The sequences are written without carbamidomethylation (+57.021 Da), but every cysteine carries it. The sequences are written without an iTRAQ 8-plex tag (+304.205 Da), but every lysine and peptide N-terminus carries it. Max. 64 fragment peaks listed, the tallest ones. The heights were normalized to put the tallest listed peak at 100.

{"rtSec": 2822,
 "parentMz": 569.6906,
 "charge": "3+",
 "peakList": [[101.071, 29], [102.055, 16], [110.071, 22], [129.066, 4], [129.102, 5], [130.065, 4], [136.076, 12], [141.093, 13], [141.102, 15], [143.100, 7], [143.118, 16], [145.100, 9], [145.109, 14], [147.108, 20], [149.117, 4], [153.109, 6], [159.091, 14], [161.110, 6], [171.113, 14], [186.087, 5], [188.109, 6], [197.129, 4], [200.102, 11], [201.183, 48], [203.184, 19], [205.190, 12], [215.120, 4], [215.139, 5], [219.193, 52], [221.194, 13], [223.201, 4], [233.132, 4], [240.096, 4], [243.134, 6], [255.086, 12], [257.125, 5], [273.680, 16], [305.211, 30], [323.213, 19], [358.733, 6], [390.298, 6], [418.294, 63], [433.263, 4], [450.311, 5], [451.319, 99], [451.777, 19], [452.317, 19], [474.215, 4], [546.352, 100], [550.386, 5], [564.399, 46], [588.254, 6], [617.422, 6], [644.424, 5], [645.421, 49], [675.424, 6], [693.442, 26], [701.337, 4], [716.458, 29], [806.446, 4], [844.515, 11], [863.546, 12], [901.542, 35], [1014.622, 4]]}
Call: LQVAQGLELK - 99%
Mods: only the fixed ones; Chemical formula: C63[13C]14H135N19[15N]2O21; Cleavages seen: 9 of 9; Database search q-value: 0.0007; From protein: Uncharacterized protein (PCOR1329_LOCUS63882, A0ABN9W7Z2); Order not fixed by the main ion series: none
Ion assignments: y1 = 451.319, y2 = 564.399, y3 = 693.442, y5 = 863.546, b1 = 418.294, b2 = 546.352, b3 = 645.421, b4 = 716.458, b5 = 844.515, b6 = 901.542, b7 = 1014.622, a1 = 390.298, a3 = 617.422, VA-CO internal = 143.118, VA internal = 171.113, QG internal = 186.087, AQ internal = 200.102, LE-CO internal = 215.139, LE internal = 243.134, AQG internal = 257.125, imm(Q) = 101.071, imm(E) = 102.055, whole tag = 305.211

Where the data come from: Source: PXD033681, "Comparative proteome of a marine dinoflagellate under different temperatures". The sample was prepared from Prorocentrum donghaiense. Trizol protein extraction, reduction/alkylation, trypsin digestion, C18 desalting, iTRAQ 8-plex labelling, high-pH reversed-phase fractionation, nano-LC-MS/MS on a Q Exactive. Sample details: material: cells; medium: K medium in filtered seawater (30 psu); itraq mix: 19, 22, 25 and 28 °C, two biological replicates each. The peptides come from proteins digested with trypsin. MS2 spectra: HCD, acquired on Q Exactive.